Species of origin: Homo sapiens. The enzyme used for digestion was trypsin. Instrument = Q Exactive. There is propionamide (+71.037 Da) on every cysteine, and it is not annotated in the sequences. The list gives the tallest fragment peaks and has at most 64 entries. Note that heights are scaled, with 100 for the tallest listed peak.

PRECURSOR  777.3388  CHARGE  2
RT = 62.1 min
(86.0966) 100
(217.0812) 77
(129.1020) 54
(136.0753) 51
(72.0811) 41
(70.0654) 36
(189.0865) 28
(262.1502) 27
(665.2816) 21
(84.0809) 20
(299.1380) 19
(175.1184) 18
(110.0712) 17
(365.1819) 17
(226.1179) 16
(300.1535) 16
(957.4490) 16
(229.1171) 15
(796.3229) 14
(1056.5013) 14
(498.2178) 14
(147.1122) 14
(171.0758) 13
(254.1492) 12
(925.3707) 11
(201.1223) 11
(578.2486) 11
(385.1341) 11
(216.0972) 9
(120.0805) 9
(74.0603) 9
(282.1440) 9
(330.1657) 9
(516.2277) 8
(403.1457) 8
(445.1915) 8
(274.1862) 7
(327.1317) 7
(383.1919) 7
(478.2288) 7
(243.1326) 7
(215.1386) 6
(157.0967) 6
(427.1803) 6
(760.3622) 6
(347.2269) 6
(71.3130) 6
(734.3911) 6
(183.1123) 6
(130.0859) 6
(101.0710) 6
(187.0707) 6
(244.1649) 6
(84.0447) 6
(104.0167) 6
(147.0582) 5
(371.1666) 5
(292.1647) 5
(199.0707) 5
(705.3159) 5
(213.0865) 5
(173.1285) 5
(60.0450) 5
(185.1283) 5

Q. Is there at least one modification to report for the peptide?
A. No reportable modification.

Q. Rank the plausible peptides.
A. SEIDALEMSSNDSR
Reliability: high, 99%

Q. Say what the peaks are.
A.
a1 60.05
Imm-E-18 84.04
Imm-L/I 86.10
y1 175.12
a2 189.09
b2-18 199.07
b2 217.08
y2 262.15
internal IDA 300.15
b3 330.17
b4-18 427.18
b4 445.19
b5-18 498.22
b5 516.23
y5 578.25
y6 665.28
y7 796.32
y8 925.37

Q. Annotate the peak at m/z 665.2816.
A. m/z 665.2816 = y6; the last 6 residues (SSNDSR), charge 1+.

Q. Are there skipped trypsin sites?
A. None were missed.

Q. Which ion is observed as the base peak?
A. At m/z 86.0966: Imm-L/I, corresponding to the immonium ion of leucine or isoleucine.